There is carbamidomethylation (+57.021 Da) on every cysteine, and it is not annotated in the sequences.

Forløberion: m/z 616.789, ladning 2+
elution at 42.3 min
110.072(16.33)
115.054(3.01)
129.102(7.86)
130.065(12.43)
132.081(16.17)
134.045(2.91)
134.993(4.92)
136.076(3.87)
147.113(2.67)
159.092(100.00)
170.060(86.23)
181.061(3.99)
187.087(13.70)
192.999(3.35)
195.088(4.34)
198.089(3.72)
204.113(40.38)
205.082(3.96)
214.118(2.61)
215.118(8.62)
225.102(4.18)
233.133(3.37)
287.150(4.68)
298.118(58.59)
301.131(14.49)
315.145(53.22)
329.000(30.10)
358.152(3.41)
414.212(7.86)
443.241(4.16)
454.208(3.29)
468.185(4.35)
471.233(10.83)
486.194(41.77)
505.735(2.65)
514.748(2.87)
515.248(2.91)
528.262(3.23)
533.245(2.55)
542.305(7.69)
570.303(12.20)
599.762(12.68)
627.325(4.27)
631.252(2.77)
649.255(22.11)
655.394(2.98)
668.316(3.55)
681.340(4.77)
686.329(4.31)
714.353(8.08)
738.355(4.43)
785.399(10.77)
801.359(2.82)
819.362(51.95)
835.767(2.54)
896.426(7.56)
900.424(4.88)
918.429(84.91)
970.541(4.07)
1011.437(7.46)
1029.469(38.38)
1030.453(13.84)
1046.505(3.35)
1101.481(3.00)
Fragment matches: 134.045 y1 +D; 205.082 y2 +A; 486.194 y5 +HGS; 649.255 y6 +Y; 819.362 y8 +GI; 918.429 y9 +V; 315.145 b2 +WQ; 414.212 b3 +V; 471.233 b4 +G; 514.748 b9(2+); 468.185 y5-H2O; 631.252 y6-H2O; 801.359 y8-H2O; 900.424 y9-H2O; 1029.469 y10-NH3; 298.118 b2-NH3; 454.208 b4-NH3; 287.150 a2; 443.241 a4; 195.088 int(HG); 301.131 int(YH); 358.152 int(YHG); 110.072 imm H; 136.076 imm Y; 159.092 imm W; 515.248 b9(2+) iso1
Proposed peptides:
1) WQVGIYHGSAD: confident, 99%
Chemical formula: C56H77N15O17
Monoisotopic mass: 1231.5622 Da
Source protein: Probable E3 ubiquitin-protein ligase TRIML2 (TRIML2, Q8N7C3)
Precursor neutral mass: 1231.563 Da
Order not shown by the fragments: W1-Q2, H7-S9

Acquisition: The sample was taken from Homo sapiens. These are HCD spectra.